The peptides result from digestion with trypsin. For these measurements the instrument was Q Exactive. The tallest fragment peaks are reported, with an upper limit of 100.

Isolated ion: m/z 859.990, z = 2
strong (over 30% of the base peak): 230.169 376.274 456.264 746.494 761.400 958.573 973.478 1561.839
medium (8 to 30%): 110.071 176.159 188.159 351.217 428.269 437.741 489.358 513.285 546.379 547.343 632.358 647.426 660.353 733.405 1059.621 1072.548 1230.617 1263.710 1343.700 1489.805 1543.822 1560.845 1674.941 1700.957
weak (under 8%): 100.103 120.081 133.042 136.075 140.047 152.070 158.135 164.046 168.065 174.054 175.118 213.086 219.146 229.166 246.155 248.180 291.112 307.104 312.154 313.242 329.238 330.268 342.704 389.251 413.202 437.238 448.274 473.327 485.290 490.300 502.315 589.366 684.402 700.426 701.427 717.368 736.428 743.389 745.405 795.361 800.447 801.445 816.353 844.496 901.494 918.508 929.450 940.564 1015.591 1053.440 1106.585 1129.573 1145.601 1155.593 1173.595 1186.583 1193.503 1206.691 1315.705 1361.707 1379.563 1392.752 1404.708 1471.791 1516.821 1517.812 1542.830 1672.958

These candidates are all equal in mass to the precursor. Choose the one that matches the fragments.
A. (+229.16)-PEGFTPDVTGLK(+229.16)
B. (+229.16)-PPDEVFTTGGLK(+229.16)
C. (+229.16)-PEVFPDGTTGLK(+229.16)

Candidate A. Matched b and y ions by option: 20 for A, 7 for B and 12 for C.

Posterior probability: 99%
Interpreted peaks: {"intact tag": 230.169, "y7": 958.573, "y1": 376.274, "b7": 973.478, "y5": 746.494, "b5": 761.400, "b2": 456.264, "b4": 660.353, "y3": 546.379, "y4": 647.426, "y10++": 632.358, "b3": 513.285, "y10": 1263.710, "y8": 1059.621, "a5": 733.405, "a2": 428.269, "b8": 1072.548, "y2": 489.358, "b11": 1343.700, "b10": 1230.617, "b9": 1173.595, "y9": 1206.691, "b5-H2O": 743.389, "a11": 1315.705, "y11": 1392.752, "PD internal": 213.086, "imm F": 120.081, "PDV internal": 312.154, "y7-H2O": 940.564, "b9-H2O": 1155.593, "y6-NH3": 844.496, "a9": 1145.601, "TPDV internal": 413.202, "a3": 485.290}